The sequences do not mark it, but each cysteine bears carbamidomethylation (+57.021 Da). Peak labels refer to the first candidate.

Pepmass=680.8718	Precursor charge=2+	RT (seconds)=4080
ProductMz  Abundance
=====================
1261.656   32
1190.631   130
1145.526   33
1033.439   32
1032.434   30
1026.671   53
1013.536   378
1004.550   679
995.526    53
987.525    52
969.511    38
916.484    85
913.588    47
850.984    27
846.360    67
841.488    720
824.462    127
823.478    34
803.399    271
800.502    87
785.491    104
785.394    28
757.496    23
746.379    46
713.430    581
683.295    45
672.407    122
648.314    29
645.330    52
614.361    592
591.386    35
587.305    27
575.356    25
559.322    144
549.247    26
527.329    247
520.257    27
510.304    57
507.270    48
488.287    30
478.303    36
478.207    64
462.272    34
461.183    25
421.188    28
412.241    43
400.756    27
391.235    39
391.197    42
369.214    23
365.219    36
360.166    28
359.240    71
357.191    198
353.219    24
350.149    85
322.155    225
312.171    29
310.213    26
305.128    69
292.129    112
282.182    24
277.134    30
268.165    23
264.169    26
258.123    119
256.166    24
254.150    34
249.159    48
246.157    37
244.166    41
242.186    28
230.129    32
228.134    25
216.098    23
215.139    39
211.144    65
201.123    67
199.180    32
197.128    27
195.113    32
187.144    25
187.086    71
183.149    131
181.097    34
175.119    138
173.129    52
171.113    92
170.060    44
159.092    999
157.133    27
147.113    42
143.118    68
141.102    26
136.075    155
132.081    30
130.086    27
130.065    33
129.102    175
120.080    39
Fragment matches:
- y1 +R, 175.119
- y2 +A, 246.157
- y5 +PLA, 527.329
- y6 +S, 614.361
- y7 +V, 713.430
- y8 +Q, 841.488
- y9 +Y, 1004.550
- y10 +W, 1190.631
- y11 +A, 1261.656
- b2 +VA, 171.113
- b3 +W, 357.191
- b4 +Y, 520.257
- b5 +Q, 648.314
- y5-NH3, 510.304
- y8-H2O, 823.478
- y8-NH3, 824.462
- y8-H2O²⁺, 412.241
- y9-NH3, 987.525
- y10-NH3²⁺, 587.305
- a2, 143.118
- internal PL-CO, 183.149
- internal PL, 211.144
- internal QV, 228.134
- internal AW-CO, 230.129
- internal LAA, 256.166
- internal AW, 258.123
- internal PLA, 282.182
- internal YQ, 292.129
- internal WY-CO, 322.155
- internal WY, 350.149
- internal PLAA, 353.219
- internal SPLA, 369.214
- internal YQV, 391.197
- internal AWY, 421.188
- internal WYQ, 478.207
- internal AWYQ, 549.247
- imm(Y), 136.075
- imm(W), 159.092
Best match: VAWYQVSPLAAR, almost certain, 98%
Molecular formula: C64H97N17O16
Explained intensity: 64%
Bonds covered: 9 of 11

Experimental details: Biological source: Homo sapiens. Sample conditions: clinical group: histologically normal; time: adult; material: B cells; extract: basic reversed-phase peptide fractionation; method: basic reversed-phase fractionation, LTQ Orbitrap Elite; fraction: 03. Spectra were acquired by HCD fragmentation.